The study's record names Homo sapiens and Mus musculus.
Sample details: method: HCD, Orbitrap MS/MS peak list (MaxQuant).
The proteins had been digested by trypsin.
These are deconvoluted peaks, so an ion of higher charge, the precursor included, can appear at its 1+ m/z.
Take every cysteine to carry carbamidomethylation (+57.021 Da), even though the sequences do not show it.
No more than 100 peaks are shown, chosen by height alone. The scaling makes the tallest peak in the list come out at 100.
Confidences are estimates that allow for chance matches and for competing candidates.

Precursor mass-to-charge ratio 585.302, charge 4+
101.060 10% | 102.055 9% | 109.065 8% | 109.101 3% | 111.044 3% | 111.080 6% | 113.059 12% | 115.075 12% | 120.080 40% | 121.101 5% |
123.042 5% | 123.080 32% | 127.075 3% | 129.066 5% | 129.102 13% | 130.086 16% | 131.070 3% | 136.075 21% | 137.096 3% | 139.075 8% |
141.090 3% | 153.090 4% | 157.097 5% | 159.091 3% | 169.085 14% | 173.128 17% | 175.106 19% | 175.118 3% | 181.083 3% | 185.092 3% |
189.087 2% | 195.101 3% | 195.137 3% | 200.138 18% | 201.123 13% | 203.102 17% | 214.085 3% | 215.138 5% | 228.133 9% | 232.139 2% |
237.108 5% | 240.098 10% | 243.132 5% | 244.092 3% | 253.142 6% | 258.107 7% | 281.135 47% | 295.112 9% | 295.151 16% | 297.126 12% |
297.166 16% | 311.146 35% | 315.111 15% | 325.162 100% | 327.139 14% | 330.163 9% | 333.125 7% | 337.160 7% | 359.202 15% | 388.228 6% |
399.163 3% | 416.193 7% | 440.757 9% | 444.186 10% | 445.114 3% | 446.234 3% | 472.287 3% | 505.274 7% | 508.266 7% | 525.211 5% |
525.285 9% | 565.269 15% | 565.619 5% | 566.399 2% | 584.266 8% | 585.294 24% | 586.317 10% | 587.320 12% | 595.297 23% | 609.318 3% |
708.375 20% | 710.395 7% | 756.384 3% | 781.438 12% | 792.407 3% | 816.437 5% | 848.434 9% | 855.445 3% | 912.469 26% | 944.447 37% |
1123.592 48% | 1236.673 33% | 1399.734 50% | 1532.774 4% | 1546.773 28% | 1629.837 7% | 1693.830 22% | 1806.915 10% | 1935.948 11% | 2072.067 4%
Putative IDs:
1) TTSLELFM[Oxidation]YLNEVAGKHGVGR, secure, 99%
Chemical formula: C103H164N28O32S
Monoisotopic mass: 2337.1787 Da
Bond coverage: 16 of 20
Protein match: Argininosuccinate synthase (Ass1, P16460)
Protein positions: 245-265
Organism: Mus musculus
Neutral mass: 2337.179 Da
Peak assignments:
* 102.055 = imm. E
* 120.080 = imm. F
* 136.075 = imm. Y
* 175.106 = a2
* 175.118 = y1
* 185.092 = b2-H2O
* 203.102 = b2
* 228.133 = int. VAG
* 232.139 = y2
* 330.163 = int. SLE
* 388.228 = y4
* 440.757 = y9^2
* 505.274 = y10^2
* 525.285 = y5
* 585.294 = precursor^4
* 710.395 = y7
* 781.438 = y8
* 792.407 = b7
* 1123.592 = y11
* 1236.673 = y12
* 1399.734 = y13
* 1546.773 = y14
* 1629.837 = y15-CH4SO
* 1693.830 = y15
* 1806.915 = y16
* 1935.948 = y17
* 2072.067 = y19-CH4SO